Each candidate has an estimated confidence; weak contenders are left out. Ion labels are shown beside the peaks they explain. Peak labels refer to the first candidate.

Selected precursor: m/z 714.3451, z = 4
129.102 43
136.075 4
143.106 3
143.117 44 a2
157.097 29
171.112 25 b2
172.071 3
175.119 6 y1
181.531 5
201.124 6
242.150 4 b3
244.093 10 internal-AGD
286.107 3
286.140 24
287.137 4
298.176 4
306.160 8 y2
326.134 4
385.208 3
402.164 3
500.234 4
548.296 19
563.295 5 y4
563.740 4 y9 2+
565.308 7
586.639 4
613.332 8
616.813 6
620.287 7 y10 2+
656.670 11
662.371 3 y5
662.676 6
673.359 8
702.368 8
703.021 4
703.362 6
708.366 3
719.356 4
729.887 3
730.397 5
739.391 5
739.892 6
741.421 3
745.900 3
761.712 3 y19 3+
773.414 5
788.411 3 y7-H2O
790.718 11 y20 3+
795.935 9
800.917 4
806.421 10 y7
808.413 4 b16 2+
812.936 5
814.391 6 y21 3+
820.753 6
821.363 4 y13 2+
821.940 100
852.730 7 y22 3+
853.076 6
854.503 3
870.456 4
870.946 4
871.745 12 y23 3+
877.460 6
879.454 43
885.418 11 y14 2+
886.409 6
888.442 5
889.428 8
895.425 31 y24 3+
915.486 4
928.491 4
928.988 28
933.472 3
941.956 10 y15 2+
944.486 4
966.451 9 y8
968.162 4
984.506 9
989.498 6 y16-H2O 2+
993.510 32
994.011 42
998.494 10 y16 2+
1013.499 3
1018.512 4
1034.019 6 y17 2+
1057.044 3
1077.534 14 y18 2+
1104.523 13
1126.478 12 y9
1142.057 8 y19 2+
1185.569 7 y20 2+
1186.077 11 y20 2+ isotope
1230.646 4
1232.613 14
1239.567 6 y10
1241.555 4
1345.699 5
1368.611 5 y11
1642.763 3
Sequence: AVAGDASESALLKC(cam)IELC(cam)C(cam)GSVKEMR 99%
Chemical formula: C116H200N34O41S4 | Explained intensity: 33% | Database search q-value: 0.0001 | From protein: Sodium/potassium-transporting ATPase subunit alpha-1 (ATP1A1, P05023) | Location: 446-471 | Precursor neutral mass: 2853.351 Da
Likely co-fragmented peptide: GVEVDPSLIKDTWHQVYR, 3+, precursor 714.70. Ions: 157.10: b2; 286.14: b3; 385.21: b4; 500.23: b5; 565.31: y4; 702.37: y5; 1104.52: y8; 1232.61: y9; 1345.70: y10

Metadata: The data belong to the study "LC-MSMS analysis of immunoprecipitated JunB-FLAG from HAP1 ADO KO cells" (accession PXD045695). Species sampled: Homo sapiens. Conditions of this sample: strain: HAP1; material: cells; genotype: ADO knockout, transfected with JUNB-FLAG plasmid; health: chronic myelogenous leukemia derived cell line; treatment: non-targeting control siRNA; dose: 25 nM siRNA; medium: IMDM; extract: JUNB-FLAG immunoprecipitation (Flag-Trap), Arg-C digest. The spectra come from Orbitrap Eclipse, and fragmentation was by HCD.